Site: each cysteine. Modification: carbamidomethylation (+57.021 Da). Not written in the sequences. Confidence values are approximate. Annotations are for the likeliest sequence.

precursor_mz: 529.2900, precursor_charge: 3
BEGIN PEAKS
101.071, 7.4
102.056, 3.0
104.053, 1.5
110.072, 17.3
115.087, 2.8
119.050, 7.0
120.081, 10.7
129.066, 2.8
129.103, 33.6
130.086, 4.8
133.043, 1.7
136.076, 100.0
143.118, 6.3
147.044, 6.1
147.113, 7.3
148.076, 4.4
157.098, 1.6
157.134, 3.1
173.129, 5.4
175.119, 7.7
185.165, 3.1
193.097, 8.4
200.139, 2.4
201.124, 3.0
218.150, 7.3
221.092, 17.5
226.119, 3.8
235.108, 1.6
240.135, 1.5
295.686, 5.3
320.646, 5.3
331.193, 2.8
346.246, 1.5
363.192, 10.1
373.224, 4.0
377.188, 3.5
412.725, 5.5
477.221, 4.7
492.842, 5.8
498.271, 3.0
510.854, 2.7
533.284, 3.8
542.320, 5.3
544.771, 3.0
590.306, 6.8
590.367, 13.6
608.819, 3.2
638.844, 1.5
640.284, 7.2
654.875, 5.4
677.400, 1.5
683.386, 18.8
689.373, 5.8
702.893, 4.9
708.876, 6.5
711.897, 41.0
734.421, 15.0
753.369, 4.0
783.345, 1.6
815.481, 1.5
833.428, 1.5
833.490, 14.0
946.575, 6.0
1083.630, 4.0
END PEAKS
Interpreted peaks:
101.071	immonium Q
110.072	immonium H
120.081	immonium F
129.103	y1-H2O
130.086	y1-NH3
136.076	immonium Y
147.113	y1
157.098	internal VG
193.097	a2
200.139	y2-H2O
201.124	y2-NH3
218.150	y2
221.092	b2
226.119	internal PQ
295.686	y5²⁺
320.646	b6²⁺
346.246	y3
373.224	internal PFK
377.188	b7²⁺
542.320	y10²⁺
590.367	y5
640.284	b6
654.875	y12²⁺
677.400	y6
683.386	y13²⁺
702.893	y14-H2O²⁺
711.897	y14²⁺
734.421	y7
753.369	b7
815.481	y8-H2O
833.490	y8
946.575	y9
1083.630	y10
Proposed peptide: YGGPQHIVGSPFKAK, 99%
Mass error: +4.4 ppm
Matched intensity: 75%
Precursor neutral mass: 1584.848 Da

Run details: The specimen is from Homo sapiens. Conditions of this sample: strain: K562; material: cytoplasmic fraction; extract: total protein; method: nanoLC-MS/MS Q Exactive Plus, data-dependent. Protease used: trypsin. How were the ions fragmented? By HCD.